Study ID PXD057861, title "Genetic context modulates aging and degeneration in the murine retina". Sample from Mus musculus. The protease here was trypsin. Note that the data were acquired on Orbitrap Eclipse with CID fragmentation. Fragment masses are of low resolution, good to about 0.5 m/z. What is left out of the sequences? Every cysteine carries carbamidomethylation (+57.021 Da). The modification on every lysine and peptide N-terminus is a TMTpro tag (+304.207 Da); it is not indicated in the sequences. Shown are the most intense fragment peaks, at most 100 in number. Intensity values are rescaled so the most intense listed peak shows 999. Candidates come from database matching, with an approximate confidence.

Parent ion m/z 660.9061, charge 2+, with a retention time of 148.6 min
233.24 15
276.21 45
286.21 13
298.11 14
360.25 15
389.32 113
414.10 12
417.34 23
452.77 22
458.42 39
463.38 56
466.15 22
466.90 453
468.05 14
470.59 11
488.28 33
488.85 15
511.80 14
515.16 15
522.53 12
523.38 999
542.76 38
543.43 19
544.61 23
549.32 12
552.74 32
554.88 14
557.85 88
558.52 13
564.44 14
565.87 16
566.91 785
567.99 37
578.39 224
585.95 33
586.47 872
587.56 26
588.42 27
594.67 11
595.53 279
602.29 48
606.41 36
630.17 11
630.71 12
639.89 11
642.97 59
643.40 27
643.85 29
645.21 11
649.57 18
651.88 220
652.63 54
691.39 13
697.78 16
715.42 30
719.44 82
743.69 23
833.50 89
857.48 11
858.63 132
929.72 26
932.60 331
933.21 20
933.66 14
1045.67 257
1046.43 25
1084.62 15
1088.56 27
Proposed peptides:
1) STLLNVLSGL | 0.99
Modified residues: only the fixed ones | Elemental formula: C53[13C]7H106N12[15N]2O18 | Matched intensity: 25% | Bond coverage: 6 of 9 | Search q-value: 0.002 | Source protein: ABC-type organic anion transporter ABCA8A (Abca8a, Q8K442) | Precursor neutral mass: 1319.798 Da | Peptide ends: one end was not made by the enzyme | Stretches of unproven order: T2-L3, S8-L10
Marked peaks:
- b6, 932.60
- b7, 1045.67
- a3, 578.39
- parent-H2O 2+, 651.88
- y4, 389.32
- b5, 833.50
- b4, 719.44
- y6, 602.29
- y3, 276.21
- b3, 606.41
- y5, 488.28
- y7, 715.42
- b3-H2O, 588.42
- y9, 929.72